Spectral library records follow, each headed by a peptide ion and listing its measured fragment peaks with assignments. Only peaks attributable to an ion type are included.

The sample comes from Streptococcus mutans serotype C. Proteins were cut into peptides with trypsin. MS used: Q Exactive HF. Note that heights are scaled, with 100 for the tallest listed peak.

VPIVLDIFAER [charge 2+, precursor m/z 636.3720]
120.081,1 <immonium F>
158.092,1 <y1-NH3>
169.133,21 <a2>
175.119,13 <y1>
183.149,54 <int(PI-CO)>
185.165,6 <int(IV-CO)>
197.128,34 <b2>
211.144,48 <int(PI)>
213.159,4 <int(IV)>
282.218,2 <a3>
287.135,1 <y2-NH3>
292.201,2 <b3-H2O>
304.161,2 <y2>
310.212,41 <b3>
328.184,2 <int(VLD)>
342.200,1 <int(LDI)>
358.172,2 <y3-NH3>
375.197,4 <y3>
381.285,6 <a4>
409.279,9 <b4>
423.295,5 <int(PIVL)>
441.269,2 <int(IVLD)>
447.223,1 <int(DIFA)>
505.237,3 <y4-NH3>
522.267,11 <y4>
538.323,5 <int(PIVLD)>
586.836,8 <y10++>
733.356,1 <y6-NH3>
750.376,44 <y6>
846.435,1 <y7-NH3>
863.460,77 <y7>
945.504,1 <y8-NH3>
962.529,100 <y8>
1075.612,44 <y9>
1172.666,11 <y10>
Probability correct: 99%

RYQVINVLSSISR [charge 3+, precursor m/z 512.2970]
112.086,6 <immonium R-NH3>
136.075,71 <immonium Y>
158.092,11 <y1-NH3>
173.128,8 <int(LS-CO)>
175.118,30 <y1>
185.164,13 <int(VI-CO)>
201.123,17 <int(LS)>
213.159,6 <int(VI)>
228.134,6 <int(QV)>
245.124,8 <y2-NH3>
262.149,6 <y2>
375.235,6 <y3>
448.229,24 <b3>
462.264,25 <y4>
519.302,21 <a4>
547.296,65 <b4>
549.297,100 <y5>
608.347,9 <y11++>
632.385,7 <a5>
660.380,13 <b5>
662.382,55 <y6>
761.456,10 <y7>
774.422,73 <b6>
845.493,30 <a7>
873.494,24 <b7>
Probability correct: 99%

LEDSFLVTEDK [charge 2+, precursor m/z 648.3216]
102.055,9 <immonium E>
120.081,72 <immonium F>
129.102,31 <y1-H2O>
147.113,8 <y1>
215.139,100 <a2>
243.133,40 <b2>
262.139,32 <y2>
332.124,15 <int(DSF-H2O)>
350.135,23 <int(DSF)>
358.160,15 <b3>
373.170,7 <y3-H2O>
391.180,7 <y3>
463.220,23 <int(DSFL)>
474.223,5 <y4-H2O>
492.228,64 <y4>
591.299,35 <y5>
704.377,33 <y6>
851.453,16 <y7>
938.477,22 <y8>
1053.508,58 <y9>
1182.534,17 <y10>
Probability correct: 99%